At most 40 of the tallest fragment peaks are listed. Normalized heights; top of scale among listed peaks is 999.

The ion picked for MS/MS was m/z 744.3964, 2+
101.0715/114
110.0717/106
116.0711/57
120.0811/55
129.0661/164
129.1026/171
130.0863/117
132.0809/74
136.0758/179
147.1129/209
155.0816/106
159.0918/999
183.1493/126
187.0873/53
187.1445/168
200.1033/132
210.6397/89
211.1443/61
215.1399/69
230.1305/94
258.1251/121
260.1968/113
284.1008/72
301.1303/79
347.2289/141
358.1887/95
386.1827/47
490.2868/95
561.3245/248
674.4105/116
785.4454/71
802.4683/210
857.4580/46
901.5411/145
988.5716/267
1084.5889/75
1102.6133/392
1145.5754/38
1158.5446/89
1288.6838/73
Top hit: GAAWNSVQIAE[+14.0157]SLK
Chance of being right: 90%
Alternatives: none
Mods: methylation on E11 | Molecular formula: C66H106N18O21 | Monoisotopic mass: 1486.7780 Da | Precursor error: +0.2 ppm | Explained intensity: 74% | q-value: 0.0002 | Organism: Bacillus subtilis | Neutral mass: 1486.778 Da | Residues the ladder does not order: G1-A2
Fragment annotation: {"101.0715": "a2+", "129.0661": "b2+", "129.1026": "y1-H2O+", "130.0863": "y1-NH3+", "147.1129": "y1+", "159.0918": "Imm-W", "200.1033": "b3+", "230.1305": "internal AW-CO", "258.1251": "internal AW", "260.1968": "y2+", "301.1303": "internal WN", "347.2289": "y3+", "358.1887": "a4+", "386.1827": "b4+", "490.2868": "y4+", "561.3245": "y5+", "674.4105": "y6+", "785.4454": "y7-NH3+", "802.4683": "y7+", "901.5411": "y8+", "988.5716": "y9+", "1102.6133": "y10+", "1288.6838": "y11+"}

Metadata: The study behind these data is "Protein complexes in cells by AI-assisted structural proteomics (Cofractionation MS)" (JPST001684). The biological material was derived from Bacillus subtilis subsp. subtilis str. 168. Experimental condition: strain: 168. The protease used was trypsin. Data acquired on Q Exactive.